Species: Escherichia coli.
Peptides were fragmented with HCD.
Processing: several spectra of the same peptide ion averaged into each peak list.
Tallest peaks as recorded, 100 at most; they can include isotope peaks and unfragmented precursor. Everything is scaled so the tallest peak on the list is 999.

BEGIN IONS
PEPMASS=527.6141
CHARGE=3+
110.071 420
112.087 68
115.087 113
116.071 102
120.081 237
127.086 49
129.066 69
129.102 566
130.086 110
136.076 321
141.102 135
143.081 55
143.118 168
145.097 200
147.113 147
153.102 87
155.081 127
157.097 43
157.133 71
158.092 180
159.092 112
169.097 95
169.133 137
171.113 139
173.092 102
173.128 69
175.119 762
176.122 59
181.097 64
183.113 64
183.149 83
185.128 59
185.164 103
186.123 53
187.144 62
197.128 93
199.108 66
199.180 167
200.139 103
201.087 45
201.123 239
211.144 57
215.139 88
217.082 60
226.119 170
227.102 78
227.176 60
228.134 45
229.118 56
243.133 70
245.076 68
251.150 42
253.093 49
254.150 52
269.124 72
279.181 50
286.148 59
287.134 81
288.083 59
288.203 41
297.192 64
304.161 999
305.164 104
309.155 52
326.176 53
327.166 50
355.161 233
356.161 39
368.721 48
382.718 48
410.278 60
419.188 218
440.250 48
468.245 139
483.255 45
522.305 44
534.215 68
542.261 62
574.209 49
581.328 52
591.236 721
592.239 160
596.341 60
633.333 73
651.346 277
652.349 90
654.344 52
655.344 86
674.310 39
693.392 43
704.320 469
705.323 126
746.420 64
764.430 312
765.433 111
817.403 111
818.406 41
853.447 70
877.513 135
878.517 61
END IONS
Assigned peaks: 175.12 y1 +R | 304.16 y2 +E | 419.19 y3 +D | 534.22 y4 +D | 591.24 y5 +G | 704.32 y6 +L | 817.40 y7 +L | 169.10 b2 +AP | 297.19 b3 +K | 522.31 b6 +PGA | 651.35 b7 +E | 326.18 b7²⁺ | 764.43 b8 +L | 382.72 b8²⁺ | 877.51 b9 +L | 158.09 y1-NH3 | 286.15 y2-H2O | 287.13 y2-NH3 | 574.21 y5-NH3 | 279.18 b3-H2O | 633.33 b7-H2O | 746.42 b8-H2O | 141.10 a2 | 127.09 int PG-CO | 129.07 int GA | 143.12 int LG-CO | 155.08 int PG | 171.11 int LG | 173.09 int AE-CO | 199.18 int LL-CO | 201.09 int AE | 215.14 int EL-CO | 217.08 int DE-CO | 226.12 int PGA | 227.18 int LL | 243.13 int EL | 245.08 int DE | 288.08 int GDD | 355.16 int PGAE | 468.25 int PGAEL | 581.33 int PGAELL | 112.09 imm R-NH3 | 176.12 y1 iso1 | 305.16 y2 iso1 | 356.16 int PGAE iso1 | 592.24 y5 iso1 | 652.35 b7 iso1 | 705.32 y6 iso1 | 765.43 b8 iso1 | 818.41 y7 iso1 | 878.52 b9 iso1
Plausible peptides:
* APKPGAELLLGDDER: 99%
Elemental formula: C68H113N19O24
Theoretical neutral mass: 1579.8206 Da
Intensity explained: 61%
Cleavages seen: 11 of 14